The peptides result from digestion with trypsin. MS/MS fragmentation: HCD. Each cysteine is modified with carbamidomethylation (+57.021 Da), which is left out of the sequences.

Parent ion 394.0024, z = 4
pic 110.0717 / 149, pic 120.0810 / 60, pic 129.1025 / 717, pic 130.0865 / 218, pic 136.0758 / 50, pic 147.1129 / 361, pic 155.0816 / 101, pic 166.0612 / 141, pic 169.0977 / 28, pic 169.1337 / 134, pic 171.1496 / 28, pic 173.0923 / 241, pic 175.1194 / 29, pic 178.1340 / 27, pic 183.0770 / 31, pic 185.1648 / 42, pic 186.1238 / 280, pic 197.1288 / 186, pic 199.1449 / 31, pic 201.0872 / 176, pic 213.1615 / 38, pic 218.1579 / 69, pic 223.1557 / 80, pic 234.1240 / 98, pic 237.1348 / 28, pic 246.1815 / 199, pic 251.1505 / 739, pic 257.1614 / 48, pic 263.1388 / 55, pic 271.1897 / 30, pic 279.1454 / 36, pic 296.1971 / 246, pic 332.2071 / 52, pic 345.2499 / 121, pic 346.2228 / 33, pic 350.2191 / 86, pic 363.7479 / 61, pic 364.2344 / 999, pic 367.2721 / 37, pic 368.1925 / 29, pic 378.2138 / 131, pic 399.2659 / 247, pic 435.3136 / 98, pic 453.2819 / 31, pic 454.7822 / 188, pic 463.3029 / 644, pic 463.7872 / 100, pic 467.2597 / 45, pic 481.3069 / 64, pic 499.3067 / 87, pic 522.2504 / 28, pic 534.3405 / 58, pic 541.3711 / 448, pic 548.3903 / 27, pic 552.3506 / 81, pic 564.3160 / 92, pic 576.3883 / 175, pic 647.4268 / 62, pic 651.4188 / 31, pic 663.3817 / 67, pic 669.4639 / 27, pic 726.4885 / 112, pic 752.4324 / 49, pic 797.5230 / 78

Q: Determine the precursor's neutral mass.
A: Taking the proton mass 1.00728 off the m/z and then multiplying by 4 gives 1571.980 Da.

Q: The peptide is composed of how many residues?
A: 15 residues in total.

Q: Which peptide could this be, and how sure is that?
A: IHLVIAEAGKPVVVK, confident, 99%

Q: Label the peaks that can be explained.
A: 147.11 y1; 246.18 y2; 345.25 y3; 541.37 y5; 271.19 y5²⁺; 669.46 y6; 726.49 y7; 363.75 y7²⁺; 797.52 y8; 399.27 y8²⁺; 463.79 y9²⁺; 499.31 y10²⁺; 251.15 b2; 364.23 b3; 463.30 b4; 576.39 b5; 647.43 b6; 129.10 y1-H2O; 130.09 y1-NH3; 454.78 y9-H2O²⁺; 346.22 b3-H2O; 223.16 a2; 548.39 a5; 169.13 internal PV-CO; 171.15 internal VV-CO; 173.09 internal AE-CO; 183.08 internal AE-H2O; 185.16 internal LV-CO; 186.12 internal GK; 197.13 internal PV; 199.14 internal VV; 201.09 internal AE; 213.16 internal LV; 257.16 internal AGK; 296.20 internal PVV; 350.22 internal HLV; 110.07 imm. H

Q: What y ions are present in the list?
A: y1, y2, y3, y5, y6, y7, y8, y9 and y10.

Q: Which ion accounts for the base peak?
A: The peak at m/z 364.2344 is b3: the first 3 residues (IHL), charge 1+.

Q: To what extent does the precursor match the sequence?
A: Calculated m/z 394.0014 implies an error of +2.7 ppm.